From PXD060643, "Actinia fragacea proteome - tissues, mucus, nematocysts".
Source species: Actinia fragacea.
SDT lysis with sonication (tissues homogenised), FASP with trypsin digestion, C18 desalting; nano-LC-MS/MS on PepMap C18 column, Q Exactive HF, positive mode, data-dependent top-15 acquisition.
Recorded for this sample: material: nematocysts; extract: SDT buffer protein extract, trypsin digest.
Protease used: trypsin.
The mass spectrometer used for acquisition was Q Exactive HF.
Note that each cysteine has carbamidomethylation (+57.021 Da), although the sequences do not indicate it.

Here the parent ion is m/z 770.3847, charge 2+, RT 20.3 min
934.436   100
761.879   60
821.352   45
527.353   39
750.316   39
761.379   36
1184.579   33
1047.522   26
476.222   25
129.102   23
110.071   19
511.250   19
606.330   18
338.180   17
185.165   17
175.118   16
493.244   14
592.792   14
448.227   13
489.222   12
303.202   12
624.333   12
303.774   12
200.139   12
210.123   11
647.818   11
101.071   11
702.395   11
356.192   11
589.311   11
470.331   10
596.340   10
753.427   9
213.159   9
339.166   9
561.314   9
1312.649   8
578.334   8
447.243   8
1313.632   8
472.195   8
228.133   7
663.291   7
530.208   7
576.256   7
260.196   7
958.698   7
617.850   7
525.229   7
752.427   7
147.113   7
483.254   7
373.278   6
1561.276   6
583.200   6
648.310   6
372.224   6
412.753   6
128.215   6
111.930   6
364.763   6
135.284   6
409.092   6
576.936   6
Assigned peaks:
  101.071 a1
  110.071 immonium H
  175.118 y1
  200.139 a2
  210.123 b2-H2O
  228.133 b2
  338.180 b3-H2O
  339.166 b3-NH3
  356.192 b3
  472.195 y4-NH3
  476.222 b4-NH3
  489.222 y4
  493.244 b4
  576.256 y5
  589.311 b5-NH3
  592.792 y11^2+
  606.330 b5
  647.818 y12-H2O^2+
  648.310 y12-NH3^2+
  663.291 y6
  702.395 b6-NH3
  750.316 y7
  761.379 p-H2O^2+
  761.879 p-NH3^2+
  821.352 y8
  934.436 y9
  1047.522 y10
  1184.579 y11
Interpretation: QVQHILASSSPCGR
Confidence: 90%
Modifications: only the fixed ones; Monoisotopic mass: 1538.7624 Da; Protein: Protein transport protein Sec31A (LOC116289901, A0A6P8HC51); Observed mass: 1538.755 Da; Order not fixed by the main ion series: Q1-V2, P11-G13